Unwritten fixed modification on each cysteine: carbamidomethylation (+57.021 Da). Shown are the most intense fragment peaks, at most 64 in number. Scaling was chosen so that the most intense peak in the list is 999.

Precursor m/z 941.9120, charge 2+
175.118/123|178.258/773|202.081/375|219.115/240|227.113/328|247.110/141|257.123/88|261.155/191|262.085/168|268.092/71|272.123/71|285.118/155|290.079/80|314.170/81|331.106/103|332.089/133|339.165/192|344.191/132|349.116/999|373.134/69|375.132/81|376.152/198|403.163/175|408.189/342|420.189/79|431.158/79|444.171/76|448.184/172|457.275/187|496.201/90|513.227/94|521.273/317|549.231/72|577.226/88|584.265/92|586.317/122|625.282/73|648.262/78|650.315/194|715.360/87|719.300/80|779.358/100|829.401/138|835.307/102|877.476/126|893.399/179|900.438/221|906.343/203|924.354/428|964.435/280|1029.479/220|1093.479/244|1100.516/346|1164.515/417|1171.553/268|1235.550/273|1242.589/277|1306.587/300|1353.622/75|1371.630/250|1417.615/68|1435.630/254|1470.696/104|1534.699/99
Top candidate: SNM(+15.99)VEAAAEANEELM(+15.99)NK
Reliability: 99%
Calculated monoisotopic mass: 1881.8084 Da
Explained intensity: 75%
Bond coverage: 14 of 16
Measured neutral mass: 1881.809 Da
Peaks accounted for: 202.081 b2, 219.115 int. M(+15.99)V-CO, 247.110 int. M(+15.99)V, 261.155 y2, 262.085 int. NM(+15.99), 272.123 int. EAA, 285.118 b3-CH4SO, 331.106 b3-H2O, 332.089 b3-NH3, 344.191 y3-CH4SO, 349.116 b3, 373.134 int. NEE, 376.152 int. M(+15.99)VE, 408.189 y3, 420.189 a4, 431.158 b4-NH3, 444.171 int. EANE, 448.184 b4, 457.275 y4-CH4SO, 513.227 b5-CH4SO, 521.273 y4, 549.231 a5, 577.226 b5, 584.265 b6-CH4SO, 586.317 y5-CH4SO, 648.262 b6, 650.315 y5, 715.360 y6-CH4SO, 719.300 b7, 779.358 y6, 829.401 y7-CH4SO, 893.399 y7, 900.438 y8-CH4SO, 964.435 y8, 1029.479 y9-CH4SO, 1093.479 y9, 1100.516 y10-CH4SO, 1164.515 y10, 1171.553 y11-CH4SO, 1235.550 y11, 1242.589 y12-CH4SO, 1306.587 y12, 1371.630 y13-CH4SO, 1417.615 y13-H2O, 1435.630 y13, 1470.696 y14-CH4SO, 1534.699 y14

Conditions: Proteolysis: trypsin. Spectra were acquired by HCD fragmentation; the instrument was Orbitrap Fusion Lumos.